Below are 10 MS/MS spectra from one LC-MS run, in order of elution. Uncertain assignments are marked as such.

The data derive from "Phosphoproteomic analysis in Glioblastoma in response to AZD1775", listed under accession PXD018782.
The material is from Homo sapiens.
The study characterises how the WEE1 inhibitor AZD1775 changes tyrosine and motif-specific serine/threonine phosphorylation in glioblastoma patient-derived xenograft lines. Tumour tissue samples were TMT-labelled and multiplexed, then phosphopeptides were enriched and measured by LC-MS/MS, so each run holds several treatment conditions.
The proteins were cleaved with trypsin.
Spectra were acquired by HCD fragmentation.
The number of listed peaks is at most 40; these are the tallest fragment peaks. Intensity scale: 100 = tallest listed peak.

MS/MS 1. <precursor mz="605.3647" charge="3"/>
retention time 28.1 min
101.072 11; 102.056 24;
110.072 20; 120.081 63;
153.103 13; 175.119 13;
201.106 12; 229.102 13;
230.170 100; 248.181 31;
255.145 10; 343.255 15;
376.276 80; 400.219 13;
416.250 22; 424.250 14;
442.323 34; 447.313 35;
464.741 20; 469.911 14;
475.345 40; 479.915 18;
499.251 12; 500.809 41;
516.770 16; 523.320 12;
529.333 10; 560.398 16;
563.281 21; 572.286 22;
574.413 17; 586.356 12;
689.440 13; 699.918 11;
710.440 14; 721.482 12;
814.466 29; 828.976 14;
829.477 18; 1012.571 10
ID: [+229.1629]-WIGLDLSNGK[+229.1629]PR, 90%
Calculated monoisotopic mass: 1813.0616 Da; Intensity explained: 27%; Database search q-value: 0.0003; Protein: T-complex protein 1 subunit alpha (TCP1, P17987); Residues the ladder does not order: L4-D5, L6-P11
Interpreted peaks:
y1	175.119
cleaved tag	230.170
y2-NH3	255.145
b1	416.250
y7 2+	500.809
b2	529.333
b3	586.356
y11 2+	699.918
b5	814.466

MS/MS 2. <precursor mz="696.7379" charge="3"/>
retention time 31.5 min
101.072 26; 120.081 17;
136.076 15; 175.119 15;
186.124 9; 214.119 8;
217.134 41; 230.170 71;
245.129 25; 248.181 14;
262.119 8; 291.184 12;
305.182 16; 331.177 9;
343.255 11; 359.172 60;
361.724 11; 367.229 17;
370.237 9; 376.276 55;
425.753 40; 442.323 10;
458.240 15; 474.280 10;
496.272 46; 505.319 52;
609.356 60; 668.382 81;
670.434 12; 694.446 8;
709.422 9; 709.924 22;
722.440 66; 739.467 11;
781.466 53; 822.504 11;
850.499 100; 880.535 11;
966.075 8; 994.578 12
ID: [+229.1629]-HELLQPFNVLYEK[+229.1629], 99%
Calculated monoisotopic mass: 2087.1821 Da; Intensity explained: 87%; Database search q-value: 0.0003; Protein: Proliferation-associated protein 2G4 (PA2G4, Q9UQ80); Residues the ladder does not order: none
Interpreted peaks:
immonium Q	101.072
immonium F	120.081
immonium Y	136.076
internal-NV-CO	186.124
internal-NV	214.119
internal-PF-CO	217.134
cleaved tag	230.170
internal-PF	245.129
internal-FN	262.119
b3 2+	305.182
internal-PFN	359.172
b4 2+	361.724
b1	367.229
y1	376.276
b5 2+	425.753
internal-PFNV	458.240
b6 2+	474.280
b2	496.272
y2	505.319
b3	609.356
y3	668.382
a4	694.446
b4	722.440
y4	781.466
a5	822.504
b5	850.499
y5	880.535
y6	994.578

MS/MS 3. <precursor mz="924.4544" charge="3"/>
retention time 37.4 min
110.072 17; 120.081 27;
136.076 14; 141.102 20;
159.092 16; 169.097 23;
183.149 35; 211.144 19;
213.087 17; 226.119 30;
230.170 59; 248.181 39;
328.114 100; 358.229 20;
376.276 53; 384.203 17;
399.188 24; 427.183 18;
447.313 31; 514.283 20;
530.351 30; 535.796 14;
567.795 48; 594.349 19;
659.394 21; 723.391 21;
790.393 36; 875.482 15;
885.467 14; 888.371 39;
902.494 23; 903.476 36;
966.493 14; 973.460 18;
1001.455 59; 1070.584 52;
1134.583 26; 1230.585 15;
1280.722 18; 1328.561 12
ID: [+229.1629]-QSS[+79.9663]FEIPDDVPLPAGWEM[+15.9949]AK[+229.1629], 55%; else [+229.1629]-QS[+79.9663]SFEIPDDVPLPAGWEM[+15.9949]AK[+229.1629], 45%
Protein: Transcriptional coactivator YAP1 (YAP1, P46937)
Interpreted peaks (best match):
immonium F	120.081
internal-PA-CO	141.102
immonium W	159.092
internal-PA	169.097
internal-IP-CO	183.149
internal-IP	211.144
internal-PD	213.087
internal-PAG	226.119
cleaved tag	230.170
internal-PDD	328.114
b1	358.229
y1	376.276
internal-PDDV	427.183
y2	447.313
b3-H3PO4	514.283
y3-CH4SO	530.351
y8-CH4SO 2+	535.796
y8 2+	567.795
y3	594.349
y4-CH4SO	659.394
y4	723.391
b5-H3PO4	790.393
b5	888.371
y6-CH4SO	902.494
b6-H3PO4	903.476
y6	966.493
a6	973.460
b6	1001.455
y8-CH4SO	1070.584
y8	1134.583
b9-H3PO4	1230.585
y10-CH4SO	1280.722
b9	1328.561

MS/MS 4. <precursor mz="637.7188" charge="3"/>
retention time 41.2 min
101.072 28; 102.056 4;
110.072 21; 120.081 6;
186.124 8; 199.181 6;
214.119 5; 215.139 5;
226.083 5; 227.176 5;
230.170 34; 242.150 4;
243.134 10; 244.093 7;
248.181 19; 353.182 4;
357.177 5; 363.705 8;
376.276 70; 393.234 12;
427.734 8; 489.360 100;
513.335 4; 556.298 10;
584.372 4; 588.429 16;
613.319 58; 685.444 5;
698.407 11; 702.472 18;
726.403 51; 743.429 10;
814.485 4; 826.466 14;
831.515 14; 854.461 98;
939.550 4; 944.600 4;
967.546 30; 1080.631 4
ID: [+229.1629]-YYGLQILENVIK[+229.1629], 99%
Calculated monoisotopic mass: 1910.1283 Da; Intensity explained: 89%; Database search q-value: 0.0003; Protein: Exportin-1 (XPO1, O14980); Residues the ladder does not order: none
Interpreted peaks:
immonium Q	101.072
immonium E	102.056
internal-NV-CO	186.124
internal-IL-CO	199.181
internal-NV	214.119
internal-LE-CO	215.139
internal-EN-H2O	226.083
internal-IL	227.176
cleaved tag	230.170
internal-LQ	242.150
internal-LE	243.134
internal-EN	244.093
internal-LEN	357.177
y1	376.276
b1	393.234
y2	489.360
b2	556.298
y8-H2O 2+	584.372
y3	588.429
b3	613.319
y4-NH3	685.444
a4	698.407
y4	702.472
b4	726.403
y5-NH3	814.485
a5	826.466
y5	831.515
b5	854.461
a6	939.550
y6	944.600
b6	967.546
b7	1080.631

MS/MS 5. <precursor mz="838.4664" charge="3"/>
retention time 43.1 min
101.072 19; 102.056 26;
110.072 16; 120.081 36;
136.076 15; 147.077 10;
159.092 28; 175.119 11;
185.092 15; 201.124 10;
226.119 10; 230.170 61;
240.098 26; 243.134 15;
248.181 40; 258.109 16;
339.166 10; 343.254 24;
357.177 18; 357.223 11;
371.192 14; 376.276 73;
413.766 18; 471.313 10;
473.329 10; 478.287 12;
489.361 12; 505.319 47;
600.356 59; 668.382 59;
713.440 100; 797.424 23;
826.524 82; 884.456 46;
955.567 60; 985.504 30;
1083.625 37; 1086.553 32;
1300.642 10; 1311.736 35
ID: [+229.1629]-ILGEALEQLQTELLENTTIR, 40%; else [+229.1629]-ILGEAELQLQTELLENTTIR, 35%; else [+229.1629]-LQELC[+57.0215]HGWLRPEMRTK[+229.1629] isolated at M+1, 10%
Interpreted peaks (best match):
immonium Q	101.072
immonium E	102.056
y1	175.119
cleaved tag	230.170
internal-GEA-H2O	240.098
internal-GEA	258.109
internal-LEN-H2O	339.166
b1	343.254
internal-LEN	357.177
internal-LEQ	371.192
b5	713.440
b6	826.524
b7	955.567
b8	1083.625

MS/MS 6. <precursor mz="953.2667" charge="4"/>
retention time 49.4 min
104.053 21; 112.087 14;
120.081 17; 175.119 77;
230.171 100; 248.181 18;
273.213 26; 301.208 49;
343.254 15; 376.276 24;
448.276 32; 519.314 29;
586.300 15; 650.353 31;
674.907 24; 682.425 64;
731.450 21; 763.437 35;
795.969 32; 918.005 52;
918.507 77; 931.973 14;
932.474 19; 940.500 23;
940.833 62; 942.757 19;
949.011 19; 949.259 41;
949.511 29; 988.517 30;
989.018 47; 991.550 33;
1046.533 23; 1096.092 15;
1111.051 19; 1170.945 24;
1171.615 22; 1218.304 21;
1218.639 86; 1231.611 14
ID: [+229.1629]-AFAMIIDK[+229.1629]LEEDISSSMTNSTAASRPPVTLR, 90%
Calculated monoisotopic mass: 3809.0109 Da; Intensity explained: 79%; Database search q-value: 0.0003; Protein: Poly(rC)-binding protein 2 (PCBP2, Q15366); Residues the ladder does not order: I6-D7, E11-D12, S14-R25, P26-L30
Interpreted peaks:
immonium M	104.053
immonium R-NH3	112.087
immonium F	120.081
y1	175.119
cleaved tag	230.171
a1	273.213
b1	301.208
b2	448.276
b3	519.314
b4	650.353
b8 2+	674.907
y6	682.425
b9 2+	731.450
b5	763.437
b10 2+	795.969
b12 2+	918.005
b12 2+ isotope	918.507
y18 2+	931.973
y18 2+ isotope	932.474
y24 3+	940.500
y24 3+ isotope	940.833
precursor-NH3 4+	949.011
precursor-NH3 4+ isotope	949.259
precursor-NH3 4+ 2nd isotope	949.511
y19 2+	988.517
y19 2+ isotope	989.018
b7	991.550
b16-H2O 2+	1096.092
y23 2+	1231.611

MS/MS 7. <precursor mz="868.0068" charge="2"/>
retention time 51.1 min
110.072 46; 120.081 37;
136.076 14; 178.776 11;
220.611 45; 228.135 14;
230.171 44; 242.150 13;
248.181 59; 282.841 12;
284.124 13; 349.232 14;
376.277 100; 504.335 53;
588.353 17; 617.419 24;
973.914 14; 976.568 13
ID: not identified

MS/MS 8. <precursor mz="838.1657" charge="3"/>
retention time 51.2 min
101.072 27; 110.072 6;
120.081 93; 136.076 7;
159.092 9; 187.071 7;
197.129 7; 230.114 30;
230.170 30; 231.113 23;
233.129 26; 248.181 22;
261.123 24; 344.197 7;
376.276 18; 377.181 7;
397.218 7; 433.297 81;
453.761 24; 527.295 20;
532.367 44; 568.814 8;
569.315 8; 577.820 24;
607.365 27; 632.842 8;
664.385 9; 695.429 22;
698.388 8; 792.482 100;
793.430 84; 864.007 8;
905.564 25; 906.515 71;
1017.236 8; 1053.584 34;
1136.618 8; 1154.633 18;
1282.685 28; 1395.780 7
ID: [+229.1629]-TYIGEIFTQILVLPYVGK[+229.1629], 99%
Calculated monoisotopic mass: 2511.4758 Da; Intensity explained: 81%; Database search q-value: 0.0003; Protein: Serpin B6 (SERPINB6, P35237); Residues the ladder does not order: T1-I3, L11-V12
Interpreted peaks:
immonium Q	101.072
immonium F	120.081
immonium Y	136.076
internal-GE	187.071
internal-TQ	230.114
cleaved tag	230.170
internal-PY-CO	233.129
internal-PY	261.123
y1	376.276
internal-FTQ	377.181
y2	433.297
y3	532.367
b3	607.365
b4	664.385
y4	695.429
y5	792.482
b5	793.430
y6	905.564
b6	906.515
b7	1053.584
b8-H2O	1136.618
b8	1154.633
b9	1282.685
b10	1395.780

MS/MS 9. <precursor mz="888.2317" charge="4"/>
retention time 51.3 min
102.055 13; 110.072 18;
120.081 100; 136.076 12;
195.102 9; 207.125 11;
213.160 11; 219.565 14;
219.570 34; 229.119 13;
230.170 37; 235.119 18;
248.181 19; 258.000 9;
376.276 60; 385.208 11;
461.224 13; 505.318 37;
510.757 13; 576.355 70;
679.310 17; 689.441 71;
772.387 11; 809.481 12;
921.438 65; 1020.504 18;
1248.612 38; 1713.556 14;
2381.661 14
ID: [+229.1629]-MASC[+57.0215]LEVLDLFLNQPHMVLSSFVLAEK[+229.1629], 90%
Calculated monoisotopic mass: 3548.8851 Da; Intensity explained: 76%; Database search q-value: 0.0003; Protein: Fatty acid synthase (FASN, P49327); Residues the ladder does not order: M1-C4, L5-E6, L8-D9, L10-V23
Interpreted peaks:
immonium E	102.055
immonium H	110.072
immonium F	120.081
internal-PH-CO	207.125
internal-VL	213.160
internal-EV	229.119
cleaved tag	230.170
internal-PH	235.119
y1	376.276
y2	505.318
y3	576.355
b4	679.310
y4	689.441
b6	921.438
b7	1020.504
b9	1248.612

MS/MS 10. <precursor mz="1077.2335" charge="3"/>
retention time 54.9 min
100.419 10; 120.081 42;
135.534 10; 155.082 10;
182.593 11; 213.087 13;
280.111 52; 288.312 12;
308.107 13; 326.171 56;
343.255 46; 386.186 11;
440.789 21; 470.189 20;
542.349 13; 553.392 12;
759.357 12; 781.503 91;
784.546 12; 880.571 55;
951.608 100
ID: [+229.1629]-LPIIDVAPLDVGAPDQEFGFDVGPVC[+57.0215]FL, 60%
Interpreted peaks:
immonium F	120.081
internal-GP	155.082
internal-PD	213.087
internal-C[+57.0215]F-CO	280.111
internal-C[+57.0215]F	308.107
internal-PLD	326.171
b1	343.255
internal-PDQE	470.189
b3	553.392
b5	781.503
b6	880.571
b7	951.608